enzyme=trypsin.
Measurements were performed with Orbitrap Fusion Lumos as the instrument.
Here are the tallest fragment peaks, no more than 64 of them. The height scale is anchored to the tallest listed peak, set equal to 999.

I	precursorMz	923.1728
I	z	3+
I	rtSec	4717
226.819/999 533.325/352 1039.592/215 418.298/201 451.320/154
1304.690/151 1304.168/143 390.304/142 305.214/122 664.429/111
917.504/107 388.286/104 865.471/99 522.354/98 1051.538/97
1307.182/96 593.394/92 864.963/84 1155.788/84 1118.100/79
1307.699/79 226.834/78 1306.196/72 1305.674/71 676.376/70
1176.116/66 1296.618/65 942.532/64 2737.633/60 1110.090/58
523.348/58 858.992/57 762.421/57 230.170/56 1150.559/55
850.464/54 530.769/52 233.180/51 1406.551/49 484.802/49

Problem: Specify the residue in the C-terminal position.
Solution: Lysine, K.

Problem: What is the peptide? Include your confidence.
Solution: (tmtpro)-IN(deam)GQAFDMNK(tmtpro)PMFAAAK(tmtpro) - confident, 98%

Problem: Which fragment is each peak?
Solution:
- y1, 451.320
- y2, 522.354
- y3, 593.394
- y4, 664.429
- y6, 942.532
- y7, 1039.592
- y10 2+, 858.992
- y15 2+, 1118.100
- b1, 418.298
- b2, 533.325
- b7, 1051.538
- b9, 1296.618
- b10 2+, 864.963
- a1, 390.304
- precursor-NH3 3+, 917.504
- cleaved tag, 305.214
- b10 2+ isotope, 865.471

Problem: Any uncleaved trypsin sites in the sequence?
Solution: No.